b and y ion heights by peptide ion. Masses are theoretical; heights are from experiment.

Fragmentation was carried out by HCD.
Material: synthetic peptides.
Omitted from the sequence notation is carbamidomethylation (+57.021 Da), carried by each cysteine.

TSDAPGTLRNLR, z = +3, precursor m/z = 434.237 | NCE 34
```text
(175.119,185) (y(1))
(189.087,98) (b(2))
(288.203,45) (y(2))
(304.114,47) (b(3))
(402.246,21) (y(3))
(415.254,53) (y(7)²⁺)
(463.780,560) (y(8)²⁺)
(499.299,999) (y(9)²⁺)
(556.812,587) (y(10)²⁺)
(600.328,438) (y(11)²⁺)
(926.553,16) (y(8))
```

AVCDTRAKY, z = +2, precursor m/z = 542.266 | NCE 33
```text
(171.113,211) (b(2))
(182.081,69) (y(1))
(310.176,34) (y(2))
(319.685,13) (y(5)²⁺)
(331.143,45) (b(3))
(377.198,3) (y(6)²⁺)
(381.213,13) (y(3))
(446.170,9) (b(4))
(451.729,21) (b(8)²⁺)
(457.213,507) (y(7)²⁺)
(506.748,166) (y(8)²⁺)
(537.314,32) (y(4))
(638.362,368) (y(5))
(703.319,41) (b(6))
(753.389,300) (y(6))
(774.356,29) (b(7))
(902.451,50) (b(8))
(913.420,999) (y(7))
(1012.488,17) (y(8))
```

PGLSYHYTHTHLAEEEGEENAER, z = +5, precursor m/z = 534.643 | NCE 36
```text
(155.081,358) (b(2))
(175.119,621) (y(1))
(268.166,103) (b(3))
(304.162,321) (y(2))
(328.164,108) (b(6)²⁺)
(355.198,77) (b(4))
(375.199,641) (y(3))
(409.695,71) (b(7)²⁺)
(432.204,155) (b(11)³⁺)
(469.898,193) (b(12)³⁺)
(489.242,999) (y(4))
(493.577,161) (b(13)³⁺)
(518.261,100) (b(5))
(536.592,235) (b(14)³⁺)
(579.272,56) (b(10)²⁺)
(579.606,142) (b(15)³⁺)
(618.284,641) (y(5))
(622.620,40) (b(16)³⁺)
(647.802,410) (b(11)²⁺)
(655.320,174) (b(6))
(704.344,189) (b(12)²⁺)
(739.862,199) (b(13)²⁺)
(747.327,81) (y(6))
(804.384,374) (b(14)²⁺)
(818.383,75) (b(7))
(868.905,142) (b(15)²⁺)
(919.431,111) (b(8))
(933.426,45) (b(16)²⁺)
(1056.490,63) (b(9))
(1157.537,72) (b(10))
(1294.596,39) (b(11))
```

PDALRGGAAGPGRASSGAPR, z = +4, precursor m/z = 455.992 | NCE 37
```text
(175.119,71) (y(1))
(213.087,59) (b(2))
(244.135,10) (y(5)²⁺)
(272.172,36) (y(2))
(284.124,20) (b(3))
(319.174,9) (y(10)³⁺)
(343.209,9) (y(3))
(400.230,27) (y(4))
(429.731,21) (y(9)²⁺)
(475.587,31) (y(16)³⁺)
(478.257,74) (y(10)²⁺)
(487.262,43) (y(5))
(506.768,99) (y(11)²⁺)
(513.282,56) (y(17)³⁺)
(536.961,532) (y(18)³⁺)
(542.286,60) (y(12)²⁺)
(574.294,64) (y(6))
(575.303,999) (y(19)³⁺)
(606.316,41) (y(14)²⁺)
(634.826,220) (y(15)²⁺)
(645.331,89) (y(7))
(712.877,129) (y(16)²⁺)
(738.389,19) (b(8))
(739.877,11) (b(17)²⁺)
(775.395,23) (b(18)²⁺)
(866.448,10) (b(10))
```

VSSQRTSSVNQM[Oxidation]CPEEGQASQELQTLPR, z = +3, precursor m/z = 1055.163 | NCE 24
```text
(175.119,46) (y(1))
(187.108,26) (b(2))
(272.172,999) (y(2))
(385.256,239) (y(3))
(486.303,366) (y(4))
(558.299,111) (b(5))
(587.794,66) (b(11)²⁺)
(614.362,302) (y(5))
(635.841,34) (y(11)²⁺)
(659.347,94) (b(6))
(661.312,165) (b(12)²⁺)
(664.352,39) (y(12)²⁺)
(727.446,292) (y(6))
(728.873,24) (y(13)²⁺)
(741.327,250) (b(13)²⁺)
(746.379,175) (b(7))
(833.411,214) (b(8))
(841.921,710) (y(15)²⁺)
(854.375,179) (b(15)²⁺)
(856.489,238) (y(7))
(918.896,325) (b(16)²⁺)
(921.936,307) (y(16)²⁺)
(932.480,457) (b(9))
(947.407,103) (b(17)²⁺)
(984.547,247) (y(8))
(995.454,115) (y(17)²⁺)
(1011.436,267) (b(18)²⁺)
(1046.522,354) (b(10))
(1046.955,365) (b(19)²⁺)
(1059.483,131) (y(18)²⁺)
(1071.579,619) (y(9))
(1090.471,81) (b(20)²⁺)
(1116.505,164) (y(19)²⁺)
(1142.616,492) (y(10))
(1174.581,203) (b(11))
(1219.021,69) (b(22)²⁺)
(1270.675,145) (y(11))
(1275.563,76) (b(23)²⁺)
(1321.616,274) (b(12))
(1327.696,492) (y(12))
(1339.593,94) (b(24)²⁺)
(1381.645,63) (y(24)²⁺)
(1446.659,92) (b(26)²⁺)
(1456.739,148) (y(13))
(1481.647,298) (b(13))
(1585.782,42) (y(14))
(1682.834,244) (y(15))
(1842.865,48) (y(16))
```